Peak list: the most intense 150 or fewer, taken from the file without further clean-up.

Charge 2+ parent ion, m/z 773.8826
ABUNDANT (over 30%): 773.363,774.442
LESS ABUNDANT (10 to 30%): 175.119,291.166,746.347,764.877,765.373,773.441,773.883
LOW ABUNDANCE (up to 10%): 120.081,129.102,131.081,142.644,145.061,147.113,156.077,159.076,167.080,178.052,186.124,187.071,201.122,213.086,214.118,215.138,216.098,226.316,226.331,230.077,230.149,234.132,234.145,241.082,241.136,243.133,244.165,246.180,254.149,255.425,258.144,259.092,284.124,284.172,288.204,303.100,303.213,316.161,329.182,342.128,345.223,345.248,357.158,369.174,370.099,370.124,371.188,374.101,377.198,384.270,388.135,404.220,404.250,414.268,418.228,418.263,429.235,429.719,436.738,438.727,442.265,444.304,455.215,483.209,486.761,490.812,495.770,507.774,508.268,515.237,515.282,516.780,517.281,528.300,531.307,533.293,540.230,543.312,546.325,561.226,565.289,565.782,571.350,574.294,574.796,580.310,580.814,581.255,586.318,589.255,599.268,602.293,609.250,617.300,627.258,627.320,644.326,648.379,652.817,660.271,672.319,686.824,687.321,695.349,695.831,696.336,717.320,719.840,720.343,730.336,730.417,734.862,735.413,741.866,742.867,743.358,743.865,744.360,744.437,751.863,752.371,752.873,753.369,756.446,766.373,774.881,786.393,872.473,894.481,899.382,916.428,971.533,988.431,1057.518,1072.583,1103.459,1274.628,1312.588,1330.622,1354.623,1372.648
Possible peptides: {"SANDSTVHSPFTKR": "99%"}
Modifications: none; Chemical formula: C65H103N21O23; Calculated monoisotopic mass: 1545.7536 Da; Mass error: -1.9 ppm; Bonds covered: 10 of 13; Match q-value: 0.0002; Precursor neutral mass: 1545.751 Da
Annotation: 773.883 -> precursor(2+), 765.373 -> precursor-NH3(2+), 175.119 -> y1, 764.877 -> precursor-H2O(2+), 1372.648 -> b13, 872.473 -> y7, 735.413 -> y6, 648.379 -> y5, 971.533 -> y8, 686.824 -> b13(2+), 687.321 -> b13(2+) M+1, 1354.623 -> b13-H2O, 159.076 -> b2, 1072.583 -> y9, 303.213 -> y2, 131.081 -> a2, 436.738 -> y7(2+), 580.310 -> y10(2+), 120.081 -> Imm-F, 580.814 -> y10(2+) M+1, 899.382 -> b9, 1274.628 -> y11

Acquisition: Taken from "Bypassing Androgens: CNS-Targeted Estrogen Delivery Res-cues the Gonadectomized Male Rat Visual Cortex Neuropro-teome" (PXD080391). The sample was taken from Rattus norvegicus. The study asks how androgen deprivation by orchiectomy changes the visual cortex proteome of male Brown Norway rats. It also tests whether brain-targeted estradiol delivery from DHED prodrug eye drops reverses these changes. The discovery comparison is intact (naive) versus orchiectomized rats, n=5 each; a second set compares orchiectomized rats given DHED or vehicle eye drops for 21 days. Conditions of this sample: strain: Brown Norway; material: visual cortex. The enzyme used for digestion was trypsin. The spectra were recorded on Orbitrap Exploris 480.